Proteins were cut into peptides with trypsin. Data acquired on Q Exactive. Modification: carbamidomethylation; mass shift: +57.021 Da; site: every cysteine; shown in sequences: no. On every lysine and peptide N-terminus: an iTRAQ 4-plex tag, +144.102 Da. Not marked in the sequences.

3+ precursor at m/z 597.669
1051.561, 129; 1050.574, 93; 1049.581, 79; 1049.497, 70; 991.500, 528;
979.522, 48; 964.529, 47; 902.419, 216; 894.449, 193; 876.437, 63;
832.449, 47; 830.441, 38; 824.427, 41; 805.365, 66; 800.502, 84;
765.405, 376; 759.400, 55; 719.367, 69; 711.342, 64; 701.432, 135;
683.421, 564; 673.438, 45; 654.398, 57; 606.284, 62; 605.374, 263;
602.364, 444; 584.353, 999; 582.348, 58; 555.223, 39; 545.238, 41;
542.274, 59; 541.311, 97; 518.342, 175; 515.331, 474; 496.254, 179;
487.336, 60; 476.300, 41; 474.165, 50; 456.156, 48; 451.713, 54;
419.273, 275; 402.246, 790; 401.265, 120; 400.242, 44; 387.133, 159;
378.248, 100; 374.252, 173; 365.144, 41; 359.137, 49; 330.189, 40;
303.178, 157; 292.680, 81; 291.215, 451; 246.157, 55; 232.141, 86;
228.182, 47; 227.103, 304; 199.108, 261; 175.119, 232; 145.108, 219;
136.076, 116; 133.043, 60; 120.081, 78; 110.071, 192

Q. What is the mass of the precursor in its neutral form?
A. 1789.985 Da, i.e. (m/z − 1.00728) × 3.

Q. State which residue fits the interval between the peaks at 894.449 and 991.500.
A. Peak-to-peak difference 97.051; matches proline (P), residue mass 97.053.

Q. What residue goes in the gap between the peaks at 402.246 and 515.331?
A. The spacing comes out at 113.085. That corresponds to leucine or isoleucine (L/I), residue mass 113.084.

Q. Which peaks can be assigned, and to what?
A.
mz,ion
133.043,C(cam) immonium
145.108,tag ion
199.108,internal PE-CO
227.103,internal PE
232.141,b(1)
291.215,y(1)
303.178,b(2)
374.252,a(3)
387.133,internal PEC
401.265,y(2)-H2O
402.246,b(3)
419.273,y(2)
474.165,internal PECS
487.336,a(4)
496.254,y(7)^2
515.331,b(4)
518.342,y(3)
584.353,b(5)-H2O
602.364,b(5)
605.374,y(4)
673.438,a(6)
683.421,b(6)-H2O
701.432,b(6)
765.405,y(5)
800.502,b(7)
876.437,y(6)-H2O
894.449,y(6)
991.500,y(7)

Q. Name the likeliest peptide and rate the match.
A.
1. SAVLSVVPECSVQK (99%)

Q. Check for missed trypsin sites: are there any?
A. No site was missed.

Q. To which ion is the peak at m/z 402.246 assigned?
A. That peak, m/z 402.246, is b(3): the first 3 residues (SAV), charge 1+.

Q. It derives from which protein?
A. Solute carrier family 6, member 16 (Slc6a16, A0A1L1SR47), residues 476 to 489.